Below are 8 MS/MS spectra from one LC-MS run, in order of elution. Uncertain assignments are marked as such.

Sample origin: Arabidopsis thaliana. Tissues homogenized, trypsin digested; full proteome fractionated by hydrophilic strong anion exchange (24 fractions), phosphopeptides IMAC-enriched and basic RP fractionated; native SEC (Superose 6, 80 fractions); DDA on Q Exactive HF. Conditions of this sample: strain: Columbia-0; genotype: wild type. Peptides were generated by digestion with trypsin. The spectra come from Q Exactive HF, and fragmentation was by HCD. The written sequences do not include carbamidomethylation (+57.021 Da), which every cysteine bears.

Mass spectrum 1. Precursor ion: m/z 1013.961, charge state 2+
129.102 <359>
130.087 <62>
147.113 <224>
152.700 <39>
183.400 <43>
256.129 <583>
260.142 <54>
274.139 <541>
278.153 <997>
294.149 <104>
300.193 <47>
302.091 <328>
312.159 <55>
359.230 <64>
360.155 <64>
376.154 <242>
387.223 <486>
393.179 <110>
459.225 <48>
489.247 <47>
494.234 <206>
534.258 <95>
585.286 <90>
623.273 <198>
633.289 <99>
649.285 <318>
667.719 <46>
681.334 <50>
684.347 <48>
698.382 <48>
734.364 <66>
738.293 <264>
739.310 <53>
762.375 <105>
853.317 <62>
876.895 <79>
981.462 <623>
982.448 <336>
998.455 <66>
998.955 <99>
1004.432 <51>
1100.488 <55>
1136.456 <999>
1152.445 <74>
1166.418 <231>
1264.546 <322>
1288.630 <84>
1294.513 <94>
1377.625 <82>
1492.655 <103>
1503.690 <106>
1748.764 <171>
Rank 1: SSVLM[Oxidation]DIKPWDDETDMK at M+1
Assignment confidence: 99%
Mods: oxidation on M5
Formula: C86H136N20O32S2
Theoretical neutral mass: 2024.9071 Da
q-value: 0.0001
Peak labels:
129.102 <359> = y(1)-H2O
130.087 <62> = y(1)-NH3
147.113 <224> = y(1)
152.700 <39> = unassigned
183.400 <43> = unassigned
256.129 <583> = b(3)-H2O
260.142 <54> = y(2)-H2O
274.139 <541> = b(3)
278.153 <997> = y(2)
294.149 <104> = unassigned
300.193 <47> = int(SVL)
302.091 <328> = unassigned
312.159 <55> = unassigned
359.230 <64> = a(4)
360.155 <64> = unassigned
376.154 <242> = y(3)-NH3
387.223 <486> = b(4)
393.179 <110> = y(3)
459.225 <48> = unassigned
489.247 <47> = unassigned
494.234 <206> = y(4)
534.258 <95> = b(5)
585.286 <90> = b(6)-CH4SO
623.273 <198> = y(5)
633.289 <99> = unassigned
649.285 <318> = b(6)
667.719 <46> = unassigned
681.334 <50> = unassigned
684.347 <48> = unassigned
698.382 <48> = unassigned
734.364 <66> = unassigned
738.293 <264> = y(6)
739.310 <53> = unassigned
762.375 <105> = b(7)
853.317 <62> = y(7)
876.895 <79> = y(14)++
981.462 <623> = prec-CH4SO++
982.448 <336> = unassigned
998.455 <66> = unassigned
998.955 <99> = unassigned
1004.432 <51> = unassigned
1100.488 <55> = unassigned
1136.456 <999> = y(9)
1152.445 <74> = unassigned
1166.418 <231> = unassigned
1264.546 <322> = y(10)
1288.630 <84> = b(11)
1294.513 <94> = unassigned
1377.625 <82> = y(11)
1492.655 <103> = y(12)
1503.690 <106> = unassigned
1748.764 <171> = b(15)

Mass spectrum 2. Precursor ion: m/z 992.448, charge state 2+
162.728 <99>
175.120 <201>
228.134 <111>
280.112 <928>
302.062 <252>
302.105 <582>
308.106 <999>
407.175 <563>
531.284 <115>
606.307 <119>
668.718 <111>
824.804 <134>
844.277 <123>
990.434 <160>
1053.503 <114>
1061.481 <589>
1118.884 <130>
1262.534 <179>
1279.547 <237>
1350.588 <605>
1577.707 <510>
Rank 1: CFVGGLAW[Dioxidation]ATNDEDLQR
Assignment confidence: 90%
Mods: dioxidation on W8
Formula: C84H126N24O30S
Theoretical neutral mass: 1982.8792 Da
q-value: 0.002
Peak labels:
162.728 <99> = unassigned
175.120 <201> = y(1)
228.134 <111> = int(GGL)
280.112 <928> = a(2)
302.062 <252> = unassigned
302.105 <582> = unassigned
308.106 <999> = b(2)
407.175 <563> = b(3)
531.284 <115> = y(4)
606.307 <119> = unassigned
668.718 <111> = unassigned
824.804 <134> = unassigned
844.277 <123> = unassigned
990.434 <160> = y(8)
1053.503 <114> = unassigned
1061.481 <589> = y(9)
1118.884 <130> = unassigned
1262.534 <179> = y(10)-NH3
1279.547 <237> = y(10)
1350.588 <605> = y(11)
1577.707 <510> = y(14)

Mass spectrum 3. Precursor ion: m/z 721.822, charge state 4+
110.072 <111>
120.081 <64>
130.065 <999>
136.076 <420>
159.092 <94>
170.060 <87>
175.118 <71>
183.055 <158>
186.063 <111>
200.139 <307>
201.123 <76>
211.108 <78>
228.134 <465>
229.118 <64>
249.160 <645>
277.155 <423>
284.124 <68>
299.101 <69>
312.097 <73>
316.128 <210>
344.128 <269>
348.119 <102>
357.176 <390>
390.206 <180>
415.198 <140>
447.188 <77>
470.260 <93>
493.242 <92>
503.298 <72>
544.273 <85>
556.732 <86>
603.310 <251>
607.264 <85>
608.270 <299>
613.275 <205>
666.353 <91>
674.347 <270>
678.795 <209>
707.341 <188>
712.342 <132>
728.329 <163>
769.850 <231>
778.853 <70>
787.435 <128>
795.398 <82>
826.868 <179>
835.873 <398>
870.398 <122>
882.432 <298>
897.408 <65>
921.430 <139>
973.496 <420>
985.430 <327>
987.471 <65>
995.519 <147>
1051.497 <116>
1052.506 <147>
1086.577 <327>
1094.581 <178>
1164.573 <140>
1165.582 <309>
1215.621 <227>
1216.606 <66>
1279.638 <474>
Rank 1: HTNAYLDCHLMVTNPMDYVDQM[Oxidation]AK at M+1
Assignment confidence: 90%
Mods: oxidation on M22
Formula: C122H187N33O40S4
Theoretical neutral mass: 2882.2496 Da
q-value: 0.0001
Peak labels:
110.072 <111> = immonium H
120.081 <64> = unassigned
130.065 <999> = unassigned
136.076 <420> = immonium Y
159.092 <94> = unassigned
170.060 <87> = unassigned
175.118 <71> = unassigned
183.055 <158> = unassigned
186.063 <111> = unassigned
200.139 <307> = y(2)-H2O
201.123 <76> = y(2)-NH3
211.108 <78> = unassigned
228.134 <465> = unassigned
229.118 <64> = unassigned
249.160 <645> = unassigned
277.155 <423> = unassigned
284.124 <68> = unassigned
299.101 <69> = unassigned
312.097 <73> = unassigned
316.128 <210> = unassigned
344.128 <269> = int(PMD)
348.119 <102> = unassigned
357.176 <390> = unassigned
390.206 <180> = unassigned
415.198 <140> = unassigned
447.188 <77> = unassigned
470.260 <93> = unassigned
493.242 <92> = y(4)
503.298 <72> = unassigned
544.273 <85> = y(5)-CH4SO
556.732 <86> = b(9)++
603.310 <251> = unassigned
607.264 <85> = y(10)++
608.270 <299> = y(5)
613.275 <205> = b(10)++
666.353 <91> = unassigned
674.347 <270> = unassigned
678.795 <209> = b(11)++
707.341 <188> = y(6)
712.342 <132> = unassigned
728.329 <163> = b(12)++
769.850 <231> = b(13)-H2O++
778.853 <70> = b(13)++
787.435 <128> = unassigned
795.398 <82> = unassigned
826.868 <179> = b(14)-H2O++
835.873 <398> = b(14)++
870.398 <122> = y(7)
882.432 <298> = unassigned
897.408 <65> = unassigned
921.430 <139> = y(8)-CH4SO
973.496 <420> = unassigned
985.430 <327> = y(8)
987.471 <65> = unassigned
995.519 <147> = unassigned
1051.497 <116> = unassigned
1052.506 <147> = unassigned
1086.577 <327> = unassigned
1094.581 <178> = unassigned
1164.573 <140> = unassigned
1165.582 <309> = unassigned
1215.621 <227> = unassigned
1216.606 <66> = unassigned
1279.638 <474> = unassigned

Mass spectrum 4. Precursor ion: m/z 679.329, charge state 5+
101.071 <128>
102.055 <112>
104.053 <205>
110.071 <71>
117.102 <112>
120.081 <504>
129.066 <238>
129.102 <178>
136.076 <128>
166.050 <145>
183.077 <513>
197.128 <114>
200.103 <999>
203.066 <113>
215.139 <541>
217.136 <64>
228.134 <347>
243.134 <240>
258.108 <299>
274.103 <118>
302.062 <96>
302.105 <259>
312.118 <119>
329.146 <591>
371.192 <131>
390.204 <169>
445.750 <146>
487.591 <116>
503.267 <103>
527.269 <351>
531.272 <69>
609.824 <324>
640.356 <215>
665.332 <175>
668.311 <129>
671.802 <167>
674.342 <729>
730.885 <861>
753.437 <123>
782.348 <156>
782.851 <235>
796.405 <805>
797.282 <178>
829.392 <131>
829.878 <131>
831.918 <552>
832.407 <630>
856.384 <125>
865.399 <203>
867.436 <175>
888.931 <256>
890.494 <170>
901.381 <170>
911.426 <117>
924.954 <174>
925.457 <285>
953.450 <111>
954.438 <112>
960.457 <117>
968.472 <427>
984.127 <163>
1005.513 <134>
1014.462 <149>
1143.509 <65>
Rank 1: AQEIAFTSHQDNISDAAMLENVDHIIHQSR at M+2
Assignment confidence: 95%
Mods: none
Formula: C143H224N44O50S
Theoretical neutral mass: 3389.6059 Da
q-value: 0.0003
Peak labels:
101.071 <128> = immonium Q
102.055 <112> = immonium E
104.053 <205> = immonium M
110.071 <71> = immonium H
117.102 <112> = unassigned
120.081 <504> = immonium F
129.066 <238> = unassigned
129.102 <178> = unassigned
136.076 <128> = unassigned
166.050 <145> = unassigned
183.077 <513> = b(2)-NH3
197.128 <114> = unassigned
200.103 <999> = b(2)
203.066 <113> = int(SD)
215.139 <541> = int(EI-CO)
217.136 <64> = unassigned
228.134 <347> = int(NI)
243.134 <240> = int(EI)
258.108 <299> = int(QE)
274.103 <118> = int(SDA)
302.062 <96> = unassigned
302.105 <259> = unassigned
312.118 <119> = b(3)-NH3
329.146 <591> = b(3)
371.192 <131> = int(QEI)
390.204 <169> = unassigned
445.750 <146> = y(7)++
487.591 <116> = y(12)+++
503.267 <103> = y(8)++
527.269 <351> = y(4)
531.272 <69> = y(13)+++
609.824 <324> = y(10)++
640.356 <215> = y(5)
665.332 <175> = y(11)-H2O++
668.311 <129> = unassigned
671.802 <167> = b(12)++
674.342 <729> = y(11)++
730.885 <861> = y(12)++
753.437 <123> = y(6)
782.348 <156> = unassigned
782.851 <235> = unassigned
796.405 <805> = y(13)++
797.282 <178> = unassigned
829.392 <131> = unassigned
829.878 <131> = unassigned
831.918 <552> = y(14)++
832.407 <630> = unassigned
856.384 <125> = b(16)-NH3++
865.399 <203> = unassigned
867.436 <175> = y(15)++
888.931 <256> = unassigned
890.494 <170> = y(7)
901.381 <170> = unassigned
911.426 <117> = unassigned
924.954 <174> = y(16)++
925.457 <285> = y(16)++ iso1
953.450 <111> = unassigned
954.438 <112> = unassigned
960.457 <117> = unassigned
968.472 <427> = y(17)++
984.127 <163> = unassigned
1005.513 <134> = y(8)
1014.462 <149> = unassigned
1143.509 <65> = unassigned

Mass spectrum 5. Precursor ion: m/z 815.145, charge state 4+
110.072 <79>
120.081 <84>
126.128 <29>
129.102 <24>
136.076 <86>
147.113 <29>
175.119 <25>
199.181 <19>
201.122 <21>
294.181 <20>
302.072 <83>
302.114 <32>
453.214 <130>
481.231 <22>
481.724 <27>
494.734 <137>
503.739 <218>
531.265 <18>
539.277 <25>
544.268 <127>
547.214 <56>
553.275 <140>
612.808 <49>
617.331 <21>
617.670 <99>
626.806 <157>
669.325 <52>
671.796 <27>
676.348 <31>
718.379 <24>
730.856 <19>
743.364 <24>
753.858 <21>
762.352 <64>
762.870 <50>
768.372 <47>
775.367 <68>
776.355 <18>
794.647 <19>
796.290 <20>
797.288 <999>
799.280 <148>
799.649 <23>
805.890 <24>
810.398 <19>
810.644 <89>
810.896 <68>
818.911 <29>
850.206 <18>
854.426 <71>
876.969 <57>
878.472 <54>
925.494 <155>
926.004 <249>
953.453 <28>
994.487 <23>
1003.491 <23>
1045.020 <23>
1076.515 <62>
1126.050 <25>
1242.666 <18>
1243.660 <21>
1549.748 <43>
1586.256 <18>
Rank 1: RQAEGPEHTVFVGDLAPDVTDHM[Oxidation]LTETFK at M+1
Assignment confidence: 90%
Mods: oxidation on M23
Formula: C142H218N38O48S
Theoretical neutral mass: 3255.5506 Da
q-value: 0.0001
Peak labels:
110.072 <79> = immonium H
120.081 <84> = immonium F
126.128 <29> = unassigned
129.102 <24> = y(1)-H2O
136.076 <86> = unassigned
147.113 <29> = y(1)
175.119 <25> = unassigned
199.181 <19> = unassigned
201.122 <21> = int(TV)
294.181 <20> = y(2)
302.072 <83> = unassigned
302.114 <32> = unassigned
453.214 <130> = b(8)++
481.231 <22> = unassigned
481.724 <27> = unassigned
494.734 <137> = b(9)-H2O++
503.739 <218> = b(9)++
531.265 <18> = unassigned
539.277 <25> = unassigned
544.268 <127> = b(10)-H2O++
547.214 <56> = unassigned
553.275 <140> = b(10)++
612.808 <49> = unassigned
617.331 <21> = unassigned
617.670 <99> = unassigned
626.806 <157> = b(11)++
669.325 <52> = y(11)++
671.796 <27> = unassigned
676.348 <31> = b(12)++
718.379 <24> = unassigned
730.856 <19> = unassigned
743.364 <24> = y(13)-CH4SO++
753.858 <21> = b(14)-NH3++
762.352 <64> = b(14)++
762.870 <50> = unassigned
768.372 <47> = b(7)
775.367 <68> = y(13)++
776.355 <18> = unassigned
794.647 <19> = unassigned
796.290 <20> = unassigned
797.288 <999> = unassigned
799.280 <148> = unassigned
799.649 <23> = unassigned
805.890 <24> = unassigned
810.398 <19> = prec-H2O++++
810.644 <89> = prec-NH3++++
810.896 <68> = y(14)++
818.911 <29> = b(15)++
850.206 <18> = unassigned
854.426 <71> = b(16)++
876.969 <57> = unassigned
878.472 <54> = unassigned
925.494 <155> = unassigned
926.004 <249> = unassigned
953.453 <28> = y(17)++
994.487 <23> = y(18)-NH3++
1003.491 <23> = unassigned
1045.020 <23> = unassigned
1076.515 <62> = y(19)++
1126.050 <25> = y(20)++
1242.666 <18> = unassigned
1243.660 <21> = unassigned
1549.748 <43> = y(13)
1586.256 <18> = unassigned

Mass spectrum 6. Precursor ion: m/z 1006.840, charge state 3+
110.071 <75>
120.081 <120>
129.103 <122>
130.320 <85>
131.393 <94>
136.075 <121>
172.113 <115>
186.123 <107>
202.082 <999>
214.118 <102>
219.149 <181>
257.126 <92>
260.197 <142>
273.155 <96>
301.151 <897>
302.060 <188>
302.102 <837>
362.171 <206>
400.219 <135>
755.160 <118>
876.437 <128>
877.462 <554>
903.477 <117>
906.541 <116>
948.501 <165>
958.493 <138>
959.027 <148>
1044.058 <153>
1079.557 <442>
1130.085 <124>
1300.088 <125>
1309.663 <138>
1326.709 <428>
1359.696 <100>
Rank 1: SNVVDDMVASNGILFEPGEHPDHVVVIK at M+1
Assignment confidence: 90%
Mods: none
Formula: C133H209N35O43S
Theoretical neutral mass: 3016.4964 Da
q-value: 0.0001
Peak labels:
110.071 <75> = immonium H
120.081 <120> = immonium F
129.103 <122> = y(1)-H2O
130.320 <85> = unassigned
131.393 <94> = unassigned
136.075 <121> = unassigned
172.113 <115> = unassigned
186.123 <107> = int(NV-CO)
202.082 <999> = b(2)
214.118 <102> = int(NV)
219.149 <181> = unassigned
257.126 <92> = unassigned
260.197 <142> = y(2)
273.155 <96> = a(3)
301.151 <897> = b(3)
302.060 <188> = unassigned
302.102 <837> = unassigned
362.171 <206> = unassigned
400.219 <135> = b(4)
755.160 <118> = unassigned
876.437 <128> = unassigned
877.462 <554> = unassigned
903.477 <117> = unassigned
906.541 <116> = y(8)
948.501 <165> = unassigned
958.493 <138> = unassigned
959.027 <148> = unassigned
1044.058 <153> = y(19)++
1079.557 <442> = y(20)++
1130.085 <124> = unassigned
1300.088 <125> = unassigned
1309.663 <138> = y(24)++
1326.709 <428> = y(12)
1359.696 <100> = unassigned

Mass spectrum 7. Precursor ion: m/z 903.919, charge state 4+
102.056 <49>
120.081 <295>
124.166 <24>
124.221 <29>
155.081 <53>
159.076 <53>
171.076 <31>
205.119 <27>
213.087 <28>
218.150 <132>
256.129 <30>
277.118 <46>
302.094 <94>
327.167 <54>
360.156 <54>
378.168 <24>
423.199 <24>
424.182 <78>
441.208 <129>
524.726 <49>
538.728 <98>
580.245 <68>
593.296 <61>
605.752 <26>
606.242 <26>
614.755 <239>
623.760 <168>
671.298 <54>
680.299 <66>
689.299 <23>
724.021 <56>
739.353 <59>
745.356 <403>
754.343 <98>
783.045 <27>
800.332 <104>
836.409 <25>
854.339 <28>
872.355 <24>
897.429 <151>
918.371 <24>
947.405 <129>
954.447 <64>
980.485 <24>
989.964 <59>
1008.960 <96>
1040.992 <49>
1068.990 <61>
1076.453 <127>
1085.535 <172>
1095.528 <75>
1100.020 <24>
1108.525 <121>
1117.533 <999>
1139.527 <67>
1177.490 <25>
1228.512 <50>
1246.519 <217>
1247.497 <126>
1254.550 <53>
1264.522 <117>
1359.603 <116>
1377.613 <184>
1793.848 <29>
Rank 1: GTFGGHDGAFETSLPGTANPTDLLDSTDKDM[Oxidation]LDAK at M+2
Assignment confidence: 99%
Mods: oxidation on M31
Formula: C153H236N40O59S
Theoretical neutral mass: 3609.6417 Da
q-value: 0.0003
Peak labels:
102.056 <49> = immonium E
120.081 <295> = immonium F
124.166 <24> = unassigned
124.221 <29> = unassigned
155.081 <53> = int(PG)
159.076 <53> = b(2)
171.076 <31> = unassigned
205.119 <27> = unassigned
213.087 <28> = unassigned
218.150 <132> = y(2)
256.129 <30> = int(PGT)
277.118 <46> = int(FE)
302.094 <94> = unassigned
327.167 <54> = int(PGTA)
360.156 <54> = int(FET-H2O)
378.168 <24> = int(FET)
423.199 <24> = unassigned
424.182 <78> = unassigned
441.208 <129> = int(PGTAN)
524.726 <49> = unassigned
538.728 <98> = b(11)++
580.245 <68> = b(12)-H2O++
593.296 <61> = y(5)
605.752 <26> = unassigned
606.242 <26> = unassigned
614.755 <239> = unassigned
623.760 <168> = b(13)-H2O++
671.298 <54> = unassigned
680.299 <66> = b(14)-H2O++
689.299 <23> = b(14)++
724.021 <56> = unassigned
739.353 <59> = unassigned
745.356 <403> = y(21)+++
754.343 <98> = unassigned
783.045 <27> = y(22)+++
800.332 <104> = b(9)
836.409 <25> = y(7)
854.339 <28> = unassigned
872.355 <24> = unassigned
897.429 <151> = y(16)++
918.371 <24> = unassigned
947.405 <129> = b(10)
954.447 <64> = y(17)++
980.485 <24> = unassigned
989.964 <59> = y(18)++
1008.960 <96> = unassigned
1040.992 <49> = unassigned
1068.990 <61> = y(20)++
1076.453 <127> = b(11)
1085.535 <172> = y(21)-CH4SO++
1095.528 <75> = unassigned
1100.020 <24> = unassigned
1108.525 <121> = y(21)-H2O++
1117.533 <999> = y(21)++
1139.527 <67> = y(10)
1177.490 <25> = b(12)
1228.512 <50> = unassigned
1246.519 <217> = b(13)-H2O
1247.497 <126> = unassigned
1254.550 <53> = y(11)
1264.522 <117> = b(13)
1359.603 <116> = b(14)-H2O
1377.613 <184> = b(14)
1793.848 <29> = y(16)

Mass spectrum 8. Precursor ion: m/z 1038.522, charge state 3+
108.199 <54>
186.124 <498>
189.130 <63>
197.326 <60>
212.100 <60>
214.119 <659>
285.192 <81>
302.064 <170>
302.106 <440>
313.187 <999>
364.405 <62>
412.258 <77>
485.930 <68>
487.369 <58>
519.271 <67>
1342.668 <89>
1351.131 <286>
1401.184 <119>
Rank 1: NVVVPNLESAIDEEKDVTHSALM[Oxidation]DLTEK at M+1
Assignment confidence: 60%
Peak labels:
108.199 <54> = unassigned
186.124 <498> = a(2)
189.130 <63> = unassigned
197.326 <60> = unassigned
212.100 <60> = unassigned
214.119 <659> = b(2)
285.192 <81> = a(3)
302.064 <170> = unassigned
302.106 <440> = unassigned
313.187 <999> = b(3)
364.405 <62> = unassigned
412.258 <77> = b(4)
485.930 <68> = unassigned
487.369 <58> = unassigned
519.271 <67> = unassigned
1342.668 <89> = y(12)-H2O
1351.131 <286> = y(24)++
1401.184 <119> = unassigned